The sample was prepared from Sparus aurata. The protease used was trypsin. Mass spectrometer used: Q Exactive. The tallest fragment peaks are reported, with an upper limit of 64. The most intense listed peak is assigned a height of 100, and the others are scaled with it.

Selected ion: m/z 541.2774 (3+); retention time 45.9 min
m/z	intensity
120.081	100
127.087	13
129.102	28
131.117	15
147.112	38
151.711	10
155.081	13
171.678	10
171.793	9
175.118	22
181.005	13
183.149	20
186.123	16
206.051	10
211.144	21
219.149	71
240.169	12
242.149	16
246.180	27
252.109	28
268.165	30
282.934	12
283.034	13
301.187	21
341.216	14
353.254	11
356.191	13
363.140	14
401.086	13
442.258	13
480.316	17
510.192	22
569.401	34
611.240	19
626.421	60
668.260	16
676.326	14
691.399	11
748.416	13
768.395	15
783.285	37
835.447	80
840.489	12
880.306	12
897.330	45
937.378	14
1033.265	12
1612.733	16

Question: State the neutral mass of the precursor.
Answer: The calculation (m/z − 1.00728) × 3 returns 1620.810 Da.

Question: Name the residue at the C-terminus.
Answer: Lysine, i.e. K.

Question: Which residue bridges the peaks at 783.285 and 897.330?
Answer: A gap of 114.045 fits asparagine (N), residue mass 114.043.

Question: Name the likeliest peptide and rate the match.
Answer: {"HNEETGDNVGPLIVK": 0.99}

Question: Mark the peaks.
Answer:
147.112 y1
246.180 y2
569.401 y5
626.421 y6
252.109 b2
510.192 b4
611.240 b5
668.260 b6
783.285 b7
897.330 b8
129.102 y1-18
363.140 b3-18
880.306 b8-17
268.165 internal GPL

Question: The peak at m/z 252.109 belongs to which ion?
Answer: The m/z 252.109 peak is b2, meaning the first 2 residues (HN), charge 1+.